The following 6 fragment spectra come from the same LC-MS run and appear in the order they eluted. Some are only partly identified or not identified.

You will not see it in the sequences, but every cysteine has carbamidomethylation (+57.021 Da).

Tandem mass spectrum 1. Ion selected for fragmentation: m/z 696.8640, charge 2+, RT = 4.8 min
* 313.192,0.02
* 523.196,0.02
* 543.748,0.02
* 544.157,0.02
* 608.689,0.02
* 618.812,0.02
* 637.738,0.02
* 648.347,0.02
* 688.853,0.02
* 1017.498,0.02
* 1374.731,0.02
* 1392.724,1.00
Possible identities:
#1 RHLGPTPEETQK, probability 60%
Ions assigned:
m/z 618.812: y11++
m/z 1017.498: b9
m/z 1392.724: precursor

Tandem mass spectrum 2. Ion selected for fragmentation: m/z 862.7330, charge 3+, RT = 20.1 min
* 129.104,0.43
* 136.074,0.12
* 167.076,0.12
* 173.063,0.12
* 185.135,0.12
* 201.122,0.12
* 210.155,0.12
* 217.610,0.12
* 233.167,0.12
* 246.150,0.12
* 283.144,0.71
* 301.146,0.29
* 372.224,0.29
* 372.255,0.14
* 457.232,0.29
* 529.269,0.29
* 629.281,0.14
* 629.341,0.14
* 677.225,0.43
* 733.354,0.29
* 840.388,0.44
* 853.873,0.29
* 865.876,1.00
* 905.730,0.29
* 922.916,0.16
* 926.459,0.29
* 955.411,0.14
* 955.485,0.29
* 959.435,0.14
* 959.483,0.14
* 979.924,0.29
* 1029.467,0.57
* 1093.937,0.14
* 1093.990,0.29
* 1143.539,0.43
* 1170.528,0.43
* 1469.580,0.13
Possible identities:
#1 DGKVEVDIPQTYAHLDKPSDDDE, probability 90%
Ions assigned:
m/z 136.074: imm(Y)
m/z 283.144: b3-H2O
m/z 301.146: b3
m/z 677.225: y6
m/z 865.876: y15++
m/z 955.485: b17++
m/z 979.924: y17++
m/z 1029.467: y18++
m/z 1093.990: y19++

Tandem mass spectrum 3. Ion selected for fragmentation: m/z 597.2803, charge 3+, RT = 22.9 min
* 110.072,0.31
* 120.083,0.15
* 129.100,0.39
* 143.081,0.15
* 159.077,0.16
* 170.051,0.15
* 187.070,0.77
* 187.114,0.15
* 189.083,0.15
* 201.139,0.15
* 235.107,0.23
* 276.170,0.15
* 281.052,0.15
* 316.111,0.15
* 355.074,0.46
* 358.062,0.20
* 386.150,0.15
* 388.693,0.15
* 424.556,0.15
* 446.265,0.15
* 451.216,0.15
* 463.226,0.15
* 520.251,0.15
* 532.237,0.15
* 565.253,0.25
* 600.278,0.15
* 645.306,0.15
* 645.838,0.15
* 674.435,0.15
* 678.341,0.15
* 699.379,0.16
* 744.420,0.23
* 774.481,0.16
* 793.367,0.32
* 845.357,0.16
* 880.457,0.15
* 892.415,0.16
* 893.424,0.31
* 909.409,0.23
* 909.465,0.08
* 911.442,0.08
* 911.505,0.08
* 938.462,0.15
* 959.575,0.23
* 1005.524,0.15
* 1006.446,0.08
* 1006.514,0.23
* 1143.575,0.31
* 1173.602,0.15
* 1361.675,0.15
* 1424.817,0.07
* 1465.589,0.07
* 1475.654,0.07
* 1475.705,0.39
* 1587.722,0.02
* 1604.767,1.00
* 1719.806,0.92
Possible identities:
#1 ADENAFHLVDLSDESK, probability 90%
Ions assigned:
m/z 110.072: imm(H)
m/z 120.083: imm(F)
m/z 159.077: a2
m/z 187.070: b2
m/z 316.111: b3
m/z 565.253: y5
m/z 678.341: y6
m/z 793.367: y7
m/z 1005.524: y9

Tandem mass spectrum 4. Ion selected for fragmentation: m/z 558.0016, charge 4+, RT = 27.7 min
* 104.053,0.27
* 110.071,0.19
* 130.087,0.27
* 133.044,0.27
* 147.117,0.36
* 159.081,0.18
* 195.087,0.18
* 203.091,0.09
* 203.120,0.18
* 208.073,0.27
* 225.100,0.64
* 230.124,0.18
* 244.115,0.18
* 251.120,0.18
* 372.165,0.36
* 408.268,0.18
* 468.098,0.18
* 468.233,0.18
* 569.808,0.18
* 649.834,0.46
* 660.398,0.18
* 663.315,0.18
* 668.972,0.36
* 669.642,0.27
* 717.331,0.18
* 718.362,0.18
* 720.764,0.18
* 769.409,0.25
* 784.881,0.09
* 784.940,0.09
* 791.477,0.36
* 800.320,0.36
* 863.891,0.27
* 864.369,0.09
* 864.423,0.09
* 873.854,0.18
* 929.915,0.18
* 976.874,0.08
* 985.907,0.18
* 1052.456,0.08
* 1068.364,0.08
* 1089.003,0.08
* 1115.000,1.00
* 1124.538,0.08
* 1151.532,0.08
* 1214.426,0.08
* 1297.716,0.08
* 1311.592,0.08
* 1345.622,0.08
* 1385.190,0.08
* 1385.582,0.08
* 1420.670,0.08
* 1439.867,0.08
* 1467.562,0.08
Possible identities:
#1 SHFMCMHCFAEIRDFLK, probability 90%
Ions assigned:
m/z 104.053: imm(M)
m/z 110.071: imm(H)
m/z 130.087: y1-NH3
m/z 133.044: imm(C(cam))
m/z 225.100: b2
m/z 372.165: b3
m/z 569.808: y9++
m/z 649.834: y10++
m/z 668.972: y15+++
m/z 718.362: y11++
m/z 791.477: y6
m/z 863.891: y13++
m/z 976.874: b15-NH3++
m/z 1115.000: precursor++

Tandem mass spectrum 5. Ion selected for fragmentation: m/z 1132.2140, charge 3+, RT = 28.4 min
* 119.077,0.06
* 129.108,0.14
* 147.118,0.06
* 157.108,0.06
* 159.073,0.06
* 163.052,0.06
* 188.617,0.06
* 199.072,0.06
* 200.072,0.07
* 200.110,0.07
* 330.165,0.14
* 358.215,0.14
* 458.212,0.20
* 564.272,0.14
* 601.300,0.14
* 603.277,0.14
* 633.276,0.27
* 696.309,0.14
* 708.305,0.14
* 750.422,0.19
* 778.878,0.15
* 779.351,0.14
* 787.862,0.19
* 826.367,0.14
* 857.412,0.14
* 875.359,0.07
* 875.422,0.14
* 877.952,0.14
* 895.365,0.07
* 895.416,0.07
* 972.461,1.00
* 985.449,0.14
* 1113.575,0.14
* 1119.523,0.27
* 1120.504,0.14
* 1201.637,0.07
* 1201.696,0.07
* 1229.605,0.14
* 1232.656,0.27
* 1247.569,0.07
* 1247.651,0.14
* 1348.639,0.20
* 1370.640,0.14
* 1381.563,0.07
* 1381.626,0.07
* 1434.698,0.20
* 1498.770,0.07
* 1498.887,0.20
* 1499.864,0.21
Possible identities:
#1 TDLQSYKPVSLSDIDSAPETQFPELNDEQK, probability 90%
Ions assigned:
m/z 199.072: b2-H2O
m/z 330.165: b3
m/z 603.277: internal PETQF
m/z 633.276: y5
m/z 708.305: b6
m/z 778.878: y13-H2O++
m/z 779.351: y13-NH3++
m/z 787.862: y13++
m/z 857.412: y7-H2O
m/z 875.422: y7
m/z 972.461: y8
m/z 1119.523: y9
m/z 1232.656: b11
m/z 1247.569: y10
m/z 1348.639: y11
m/z 1434.698: b13

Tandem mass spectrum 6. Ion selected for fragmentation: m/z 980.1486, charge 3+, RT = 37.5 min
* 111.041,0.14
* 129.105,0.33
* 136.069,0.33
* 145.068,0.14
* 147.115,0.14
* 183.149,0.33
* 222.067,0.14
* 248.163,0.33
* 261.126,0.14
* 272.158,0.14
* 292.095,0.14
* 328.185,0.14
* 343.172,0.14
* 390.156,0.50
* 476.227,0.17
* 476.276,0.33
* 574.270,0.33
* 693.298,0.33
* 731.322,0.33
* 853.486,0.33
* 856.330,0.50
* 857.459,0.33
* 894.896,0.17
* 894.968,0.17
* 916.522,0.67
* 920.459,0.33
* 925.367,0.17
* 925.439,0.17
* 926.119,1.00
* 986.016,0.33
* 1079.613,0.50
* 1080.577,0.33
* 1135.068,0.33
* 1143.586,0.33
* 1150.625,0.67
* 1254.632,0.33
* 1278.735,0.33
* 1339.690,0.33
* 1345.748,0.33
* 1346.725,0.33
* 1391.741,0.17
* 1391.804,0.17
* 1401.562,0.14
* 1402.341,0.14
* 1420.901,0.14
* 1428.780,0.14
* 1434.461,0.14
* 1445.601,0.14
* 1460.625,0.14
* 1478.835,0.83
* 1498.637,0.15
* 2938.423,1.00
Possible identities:
#1 YPEYTSDFDDVKSLQAYDLVLDITK, probability 90%
Ions assigned:
m/z 129.105: y1-H2O
m/z 147.115: y1
m/z 248.163: y2
m/z 261.126: b2
m/z 476.276: y4
m/z 853.486: y15++
m/z 856.330: b7
m/z 894.896: b15++
m/z 916.522: y8
m/z 1079.613: y9
m/z 1150.625: y10
m/z 1339.690: y23++
m/z 1391.804: y12
m/z 1460.625: b12
m/z 1478.835: y13

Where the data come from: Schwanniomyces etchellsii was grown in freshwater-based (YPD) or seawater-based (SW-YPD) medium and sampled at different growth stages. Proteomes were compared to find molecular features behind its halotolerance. Experimental condition: organism: Schwanniomyces etchellsii; strain: CECT 11406; material: yeast cells. Cleaved with trypsin. The mass spectrometer was TripleTOF 6600+.